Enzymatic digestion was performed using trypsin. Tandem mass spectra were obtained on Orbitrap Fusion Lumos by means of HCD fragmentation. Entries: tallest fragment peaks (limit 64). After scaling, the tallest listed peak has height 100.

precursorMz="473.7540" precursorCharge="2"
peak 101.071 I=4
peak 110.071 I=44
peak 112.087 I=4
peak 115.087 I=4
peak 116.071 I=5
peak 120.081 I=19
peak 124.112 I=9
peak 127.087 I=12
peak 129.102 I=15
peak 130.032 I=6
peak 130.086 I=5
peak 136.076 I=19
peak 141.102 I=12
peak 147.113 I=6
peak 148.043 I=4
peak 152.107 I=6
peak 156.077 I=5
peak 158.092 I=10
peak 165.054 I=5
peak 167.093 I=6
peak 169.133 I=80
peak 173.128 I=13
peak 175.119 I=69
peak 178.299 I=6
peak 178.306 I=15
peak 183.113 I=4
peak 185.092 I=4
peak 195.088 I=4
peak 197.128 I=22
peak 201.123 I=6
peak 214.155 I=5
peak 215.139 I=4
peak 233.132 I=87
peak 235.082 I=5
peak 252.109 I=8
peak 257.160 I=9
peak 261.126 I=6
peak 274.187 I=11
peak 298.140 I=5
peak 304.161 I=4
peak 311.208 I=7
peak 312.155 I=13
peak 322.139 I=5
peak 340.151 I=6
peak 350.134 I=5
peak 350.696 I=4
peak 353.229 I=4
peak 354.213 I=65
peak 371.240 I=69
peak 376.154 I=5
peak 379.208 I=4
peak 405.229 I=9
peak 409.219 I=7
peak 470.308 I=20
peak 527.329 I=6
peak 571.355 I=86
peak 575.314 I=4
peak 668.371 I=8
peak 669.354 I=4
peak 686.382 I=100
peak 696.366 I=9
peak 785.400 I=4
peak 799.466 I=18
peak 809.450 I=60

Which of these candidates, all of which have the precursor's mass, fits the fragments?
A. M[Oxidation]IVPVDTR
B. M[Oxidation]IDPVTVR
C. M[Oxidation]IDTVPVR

C. Matches among the b and y ions: 4 for A, 7 for B and 9 for C.

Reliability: firm, 99%
Fragment annotation: 112.087 -> Imm-R-NH3 | 158.092 -> y1-NH3 | 173.128 -> internal TV-CO | 175.119 -> y1 | 183.113 -> internal TV-H2O | 197.128 -> b2-CH4SO | 201.123 -> internal TV | 233.132 -> a2 | 257.160 -> y2-NH3 | 261.126 -> b2 | 274.187 -> y2 | 312.155 -> b3-CH4SO | 353.229 -> y3-H2O | 354.213 -> y3-NH3 | 371.240 -> y3 | 376.154 -> b3 | 470.308 -> y4 | 571.355 -> y5 | 668.371 -> y6-H2O | 669.354 -> y6-NH3 | 686.382 -> y6 | 799.466 -> y7